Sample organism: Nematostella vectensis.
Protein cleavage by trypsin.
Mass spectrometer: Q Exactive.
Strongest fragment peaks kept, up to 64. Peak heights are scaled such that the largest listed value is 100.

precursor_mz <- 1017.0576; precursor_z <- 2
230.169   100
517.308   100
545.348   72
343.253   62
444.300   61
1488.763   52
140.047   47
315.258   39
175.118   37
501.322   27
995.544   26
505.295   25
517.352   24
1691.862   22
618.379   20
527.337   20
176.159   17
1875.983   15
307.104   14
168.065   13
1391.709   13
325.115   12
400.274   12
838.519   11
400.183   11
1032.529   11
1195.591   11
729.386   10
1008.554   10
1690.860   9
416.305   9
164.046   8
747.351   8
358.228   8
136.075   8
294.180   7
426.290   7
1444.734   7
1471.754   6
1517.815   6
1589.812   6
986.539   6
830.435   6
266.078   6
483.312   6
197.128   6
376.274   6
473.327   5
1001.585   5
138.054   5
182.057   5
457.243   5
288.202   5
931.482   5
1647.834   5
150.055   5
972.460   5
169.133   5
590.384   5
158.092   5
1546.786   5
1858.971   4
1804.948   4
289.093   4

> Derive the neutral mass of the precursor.
Computed: 2032.101 Da. Method: (m/z − 1.00728) × 2.

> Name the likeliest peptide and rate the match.
[+229.1629]-LTTPPVYTTTPDGATIR - 0.99

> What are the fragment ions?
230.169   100 cleaved tag
517.308   100 y5
545.348   72 b3
343.253   62 b1
444.300   61 b2
1488.763   52 y14
140.047   47 unassigned
315.258   39 a1
175.118   37 y1
501.322   27 unassigned
995.544   26 unassigned
505.295   25 unassigned
517.352   24 a3
1691.862   22 unassigned
618.379   20 unassigned
527.337   20 b3-H2O
176.159   17 unassigned
1875.983   15 unassigned
307.104   14 unassigned
168.065   13 unassigned
1391.709   13 y13
325.115   12 unassigned
400.274   12 unassigned
838.519   11 b6
400.183   11 unassigned
1032.529   11 y10
1195.591   11 y11
729.386   10 y7
1008.554   10 unassigned
1690.860   9 y16
416.305   9 a2
164.046   8 unassigned
747.351   8 unassigned
358.228   8 unassigned
136.075   8 Imm-Y
294.180   7 int PPV
426.290   7 b2-H2O
1444.734   7 unassigned
1471.754   6 unassigned
1517.815   6 unassigned
1589.812   6 y15
986.539   6 unassigned
830.435   6 y8
266.078   6 unassigned
483.312   6 unassigned
197.128   6 int PV
376.274   6 unassigned
473.327   5 unassigned
1001.585   5 b7
138.054   5 unassigned
182.057   5 unassigned
457.243   5 y9-H2O^2
288.202   5 y2
931.482   5 y9
1647.834   5 unassigned
150.055   5 unassigned
972.460   5 unassigned
169.133   5 int PV-CO
590.384   5 unassigned
158.092   5 y1-NH3
1546.786   5 unassigned
1858.971   4 unassigned
1804.948   4 unassigned
289.093   4 unassigned

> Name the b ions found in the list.
b1, b2, b3, b6 and b7.